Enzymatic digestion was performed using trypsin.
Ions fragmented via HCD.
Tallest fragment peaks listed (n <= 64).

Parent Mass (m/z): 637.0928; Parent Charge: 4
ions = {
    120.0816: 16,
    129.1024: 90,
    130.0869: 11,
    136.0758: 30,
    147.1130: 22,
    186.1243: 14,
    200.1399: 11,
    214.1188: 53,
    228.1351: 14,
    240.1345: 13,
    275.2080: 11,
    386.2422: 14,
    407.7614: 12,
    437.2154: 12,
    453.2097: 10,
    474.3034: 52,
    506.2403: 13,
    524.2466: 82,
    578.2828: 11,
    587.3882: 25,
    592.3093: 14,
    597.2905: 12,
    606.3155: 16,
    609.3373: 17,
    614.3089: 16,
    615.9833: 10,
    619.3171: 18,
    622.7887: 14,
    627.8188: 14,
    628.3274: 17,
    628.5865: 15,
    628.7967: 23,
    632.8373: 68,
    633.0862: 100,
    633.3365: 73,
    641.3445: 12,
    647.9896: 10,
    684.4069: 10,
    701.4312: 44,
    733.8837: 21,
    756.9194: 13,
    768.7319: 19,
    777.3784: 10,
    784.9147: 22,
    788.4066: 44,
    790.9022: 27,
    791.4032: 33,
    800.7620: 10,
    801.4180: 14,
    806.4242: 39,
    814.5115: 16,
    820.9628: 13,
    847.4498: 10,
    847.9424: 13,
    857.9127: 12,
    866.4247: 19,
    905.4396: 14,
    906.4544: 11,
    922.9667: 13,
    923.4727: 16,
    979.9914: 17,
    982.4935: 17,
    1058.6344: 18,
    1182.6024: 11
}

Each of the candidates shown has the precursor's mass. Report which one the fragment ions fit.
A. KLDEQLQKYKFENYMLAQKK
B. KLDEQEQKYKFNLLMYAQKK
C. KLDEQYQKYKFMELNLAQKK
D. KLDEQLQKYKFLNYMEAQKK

C, KLDEQYQKYKFMELNLAQKK. How many b and y ions match? 8 for A, 6 for B, 17 for C and 7 for D.

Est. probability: 99%
Fragment annotation:
immonium F: 120.0816
y1-H2O: 129.1024
y1-NH3: 130.0869
immonium Y: 136.0758
y1: 147.1130
y2: 275.2080
y3-NH3: 386.2422
y7^2: 407.7614
y4: 474.3034
y5: 587.3882
b5-NH3: 597.2905
b5: 614.3089
precursor-NH3^4: 632.8373
precursor-NH3^4 M+1: 633.0862
precursor-NH3^4 M+2: 633.3365
y6-NH3: 684.4069
y6: 701.4312
y12^2: 756.9194
y18^3: 768.7319
b6: 777.3784
y19^3: 806.4242
y7: 814.5115
y13^2: 820.9628
b13-NH3^2: 857.9127
b13^2: 866.4247
b7: 905.4396
b14^2: 922.9667
b14^2 M+1: 923.4727
b15^2: 979.9914